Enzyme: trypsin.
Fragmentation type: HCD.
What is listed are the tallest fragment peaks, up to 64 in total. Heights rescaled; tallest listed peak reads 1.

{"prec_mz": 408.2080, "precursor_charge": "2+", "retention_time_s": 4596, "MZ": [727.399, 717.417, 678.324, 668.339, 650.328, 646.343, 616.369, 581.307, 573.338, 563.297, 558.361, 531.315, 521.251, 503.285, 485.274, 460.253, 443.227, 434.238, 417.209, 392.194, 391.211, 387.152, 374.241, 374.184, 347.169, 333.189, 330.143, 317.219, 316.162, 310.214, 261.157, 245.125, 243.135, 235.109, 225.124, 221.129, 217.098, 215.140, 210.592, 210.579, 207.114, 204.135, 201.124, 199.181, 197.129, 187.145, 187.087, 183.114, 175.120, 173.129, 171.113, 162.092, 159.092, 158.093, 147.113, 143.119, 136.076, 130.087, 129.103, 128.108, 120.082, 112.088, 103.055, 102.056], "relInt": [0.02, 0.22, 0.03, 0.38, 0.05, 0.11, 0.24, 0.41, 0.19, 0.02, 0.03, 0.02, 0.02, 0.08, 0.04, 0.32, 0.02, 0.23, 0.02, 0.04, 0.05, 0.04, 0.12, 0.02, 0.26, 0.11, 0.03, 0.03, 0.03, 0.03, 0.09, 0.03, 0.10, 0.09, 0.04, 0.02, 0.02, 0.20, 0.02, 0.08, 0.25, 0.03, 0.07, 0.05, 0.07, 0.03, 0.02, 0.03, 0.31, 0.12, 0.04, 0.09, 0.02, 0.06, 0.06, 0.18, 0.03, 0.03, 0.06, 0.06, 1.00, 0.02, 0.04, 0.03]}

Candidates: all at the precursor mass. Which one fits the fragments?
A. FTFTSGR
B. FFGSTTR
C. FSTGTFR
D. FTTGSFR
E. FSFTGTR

E, FSFTGTR. A count of matched b and y ions gives 2 for A, 2 for B, 4 for C, 2 for D and 6 for E.

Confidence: secure
What each peak is: y1 at 175.120, y3 at 333.189, y4 at 434.238, y5 at 581.307, y6 at 668.339, b2 at 235.109, y1-NH3 at 158.093, y3-NH3 at 316.162, y4-NH3 at 417.209, y5-H2O at 563.297, y6-H2O at 650.328, b2-H2O at 217.098, a2 at 207.114, immonium R-NH3 at 112.088, immonium F at 120.082